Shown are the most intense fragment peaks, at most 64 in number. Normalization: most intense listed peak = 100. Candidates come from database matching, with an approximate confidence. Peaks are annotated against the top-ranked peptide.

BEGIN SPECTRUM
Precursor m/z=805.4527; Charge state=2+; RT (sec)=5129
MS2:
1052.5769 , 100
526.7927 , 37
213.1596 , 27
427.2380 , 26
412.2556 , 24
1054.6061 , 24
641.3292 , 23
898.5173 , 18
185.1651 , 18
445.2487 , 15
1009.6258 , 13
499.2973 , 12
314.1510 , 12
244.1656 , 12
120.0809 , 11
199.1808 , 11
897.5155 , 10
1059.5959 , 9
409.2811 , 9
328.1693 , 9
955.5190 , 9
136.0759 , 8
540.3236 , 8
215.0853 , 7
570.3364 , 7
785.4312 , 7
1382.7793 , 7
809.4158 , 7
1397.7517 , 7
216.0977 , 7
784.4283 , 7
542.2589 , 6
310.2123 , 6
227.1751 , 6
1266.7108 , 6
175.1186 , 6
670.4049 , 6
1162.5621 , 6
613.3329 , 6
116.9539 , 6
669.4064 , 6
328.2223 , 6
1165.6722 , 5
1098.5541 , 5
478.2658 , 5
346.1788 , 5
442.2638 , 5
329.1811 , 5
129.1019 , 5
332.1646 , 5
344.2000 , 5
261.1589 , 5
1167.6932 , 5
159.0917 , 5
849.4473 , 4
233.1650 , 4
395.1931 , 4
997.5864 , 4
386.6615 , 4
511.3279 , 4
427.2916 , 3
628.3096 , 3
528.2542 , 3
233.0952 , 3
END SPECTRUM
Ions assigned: y2 (244.1656), y4 (412.2556), y5 (511.3279), y9 (955.5190), y9++ (478.2658), y10 (1052.5769), y10++ (526.7927), y11 (1165.6722), y12 (1266.7108), y13 (1397.7517), b2 (213.1596), b3 (344.2000), b4 (445.2487), y1-H2O (129.1019), b4-H2O (427.2380), b5-H2O (540.3236), a2 (185.1651), int MT-H2O (215.0853), int MT (233.0952), int VMT-H2O (314.1510), int MTL-H2O (328.1693), int VMT (332.1646), int MTL (346.1788), int PPEA (395.1931), int PPEAF (542.2589), int PPEAFV (641.3292), immonium F (120.0809)
Assignment: IVMTLPPEAFVPAPK
P(correct): 99%
Formula: C77H124N16O19S; Calculated mass: 1608.8949 Da; Precursor error: -2.5 ppm; Matched intensity: 60%; Protein: Ribosomal RNA small subunit methyltransferase A (rsmA, A1B0G4); Order taken from the database: I1-V2, P7-F10, P12-A13, P14-K15
Likely co-fragmented peptide: IITNLGVLDVAPGGLR/2 at m/z 804.48, with y1 (175.1186), b2 (227.1751), b3 (328.2223), b4 (442.2638), y5 (499.2973), y6 (570.3364), y7 (669.4064), y8 (784.4283), y9 (897.5155)

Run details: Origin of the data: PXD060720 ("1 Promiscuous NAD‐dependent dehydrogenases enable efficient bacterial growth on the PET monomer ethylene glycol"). organism=Paracoccus denitrificans SD1. Conditions of this sample: material: cells. Proteins were digested with trypsin. Precursors were fragmented using HCD; instrument: Orbitrap Exploris 480.